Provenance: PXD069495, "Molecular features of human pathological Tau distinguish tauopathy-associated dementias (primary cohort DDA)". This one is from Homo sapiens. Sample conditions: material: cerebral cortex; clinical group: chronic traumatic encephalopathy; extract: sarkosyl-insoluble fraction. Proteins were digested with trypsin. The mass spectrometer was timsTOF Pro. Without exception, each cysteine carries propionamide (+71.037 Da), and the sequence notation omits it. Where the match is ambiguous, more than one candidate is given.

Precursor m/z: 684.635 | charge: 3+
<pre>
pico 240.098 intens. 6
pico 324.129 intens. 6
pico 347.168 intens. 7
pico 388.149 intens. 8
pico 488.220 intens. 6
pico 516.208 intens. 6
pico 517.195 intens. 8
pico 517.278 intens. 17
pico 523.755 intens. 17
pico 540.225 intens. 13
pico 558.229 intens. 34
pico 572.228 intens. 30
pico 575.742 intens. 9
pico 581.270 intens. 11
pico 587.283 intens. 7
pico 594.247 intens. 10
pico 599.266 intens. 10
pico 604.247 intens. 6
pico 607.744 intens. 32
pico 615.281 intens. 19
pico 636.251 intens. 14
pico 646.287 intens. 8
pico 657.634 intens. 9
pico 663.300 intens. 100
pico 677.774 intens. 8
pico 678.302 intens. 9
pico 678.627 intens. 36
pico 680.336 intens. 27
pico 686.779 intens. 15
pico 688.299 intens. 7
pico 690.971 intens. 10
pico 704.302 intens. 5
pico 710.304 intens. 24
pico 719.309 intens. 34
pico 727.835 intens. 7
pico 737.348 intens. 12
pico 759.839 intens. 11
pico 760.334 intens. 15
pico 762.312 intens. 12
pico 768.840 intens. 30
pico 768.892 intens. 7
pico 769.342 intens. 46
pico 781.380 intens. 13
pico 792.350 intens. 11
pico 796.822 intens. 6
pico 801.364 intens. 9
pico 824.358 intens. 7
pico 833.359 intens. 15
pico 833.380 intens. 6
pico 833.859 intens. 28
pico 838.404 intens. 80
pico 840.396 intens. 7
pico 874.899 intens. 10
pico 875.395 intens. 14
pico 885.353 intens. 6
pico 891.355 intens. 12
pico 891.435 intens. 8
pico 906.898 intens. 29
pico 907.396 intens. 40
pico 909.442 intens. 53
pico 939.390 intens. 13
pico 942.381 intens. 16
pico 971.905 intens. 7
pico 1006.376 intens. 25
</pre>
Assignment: QEFEVM[Oxidation]E[Dehydrated]DHAGTYGLGDR
Chance of being right: 65%
Next best: QEFEVM[Oxidation]ED[Dehydrated]HAGTYGLGDR [10%]; QE[Dehydrated]FEVM[Oxidation]EDHAGTYGLGDR [10%]; QEFE[Dehydrated]VM[Oxidation]EDHAGTYGLGDR [5%]
The peaks do not settle the modification site.
Organism: Homo sapiens
Measured neutral mass: 2050.883 Da
Fragment matches (first sequence): 240.098 -> b2-H2O, 324.129 -> internal-DHA, 347.168 -> y3, 388.149 -> b3-NH3, 516.208 -> b4-H2O, 517.195 -> b4-NH3, 517.278 -> y5, 523.755 -> y10++, 572.228 -> b9++, 581.270 -> y11++, 607.744 -> b10++, 615.281 -> b5-H2O, 636.251 -> b11++, 663.300 -> precursor-CH4SO+++, 677.774 -> b12-H2O++, 678.302 -> y13-CH4SO++, 678.627 -> precursor-H2O+++, 680.336 -> y6, 686.779 -> b12++, 710.304 -> y13++, 727.835 -> y14-CH4SO++, 759.839 -> y14++, 760.334 -> y14++ 13C, 762.312 -> b6-H2O, 781.380 -> y7, 796.822 -> b14++, 824.358 -> y15++, 838.404 -> y8, 891.355 -> b7, 891.435 -> y9-H2O, 909.442 -> y9, 939.390 -> b17++, 942.381 -> b8-CH4SO, 1006.376 -> b8